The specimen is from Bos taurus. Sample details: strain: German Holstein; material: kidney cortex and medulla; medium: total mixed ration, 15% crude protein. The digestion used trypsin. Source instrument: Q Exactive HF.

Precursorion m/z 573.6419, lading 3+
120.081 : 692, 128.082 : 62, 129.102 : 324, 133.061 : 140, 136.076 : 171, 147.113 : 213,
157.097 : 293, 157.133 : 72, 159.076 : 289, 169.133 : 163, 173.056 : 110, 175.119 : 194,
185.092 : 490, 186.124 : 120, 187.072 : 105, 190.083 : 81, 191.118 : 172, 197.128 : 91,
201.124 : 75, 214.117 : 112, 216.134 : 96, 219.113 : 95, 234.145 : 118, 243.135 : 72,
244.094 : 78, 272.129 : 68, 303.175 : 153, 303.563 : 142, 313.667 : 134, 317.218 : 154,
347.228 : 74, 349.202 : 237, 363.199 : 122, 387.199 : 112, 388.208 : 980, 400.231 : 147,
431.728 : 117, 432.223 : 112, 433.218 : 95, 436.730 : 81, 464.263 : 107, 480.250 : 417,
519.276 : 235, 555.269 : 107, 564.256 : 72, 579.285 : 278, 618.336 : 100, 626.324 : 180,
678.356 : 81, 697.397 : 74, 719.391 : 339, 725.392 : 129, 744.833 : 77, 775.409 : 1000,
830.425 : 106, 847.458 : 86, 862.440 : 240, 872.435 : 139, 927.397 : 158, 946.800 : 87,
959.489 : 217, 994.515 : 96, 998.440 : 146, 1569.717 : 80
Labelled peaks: 147.11 y1 +K, 317.22 y3 +GL, 519.28 y5 +SD, 618.34 y6 +V, 719.39 y7 +T, 847.46 y8 +Q, 994.52 y9 +F, 400.23 b3 +RKD, 626.32 b5 +PE, 313.67 b5^2+, 725.39 b6 +V, 363.20 b6^2+, 436.73 b7^2+ +F, 129.10 y1-18, 830.43 y8-17, 480.25 b4-17, 697.40 a6, 120.08 F immonium
Peptide call: RKDPEVFQTVSDGLK
ID confidence: 0.99
Also possible: nothing close
PTMs: none
Chemical formula: C75H123N21O25
Precursor mass error: +2.3 ppm
Intensity explained: 31%
Bonds covered: 9 of 14
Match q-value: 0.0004
Protein: EH domain containing 3 (EHD3, A5D7E1)
Position in protein: 12-26
Order taken from the database: R1-D3, P4-E5, S11-D12, G13-L14
Looks chimeric with: DAPSPVDAAFR, 2+, precursor 573.28. Ions: 175.12 y1, 187.07 b2, 464.26 y4, 579.29 y5, 678.36 y6, 775.41 y7, 862.44 y8, 959.49 y9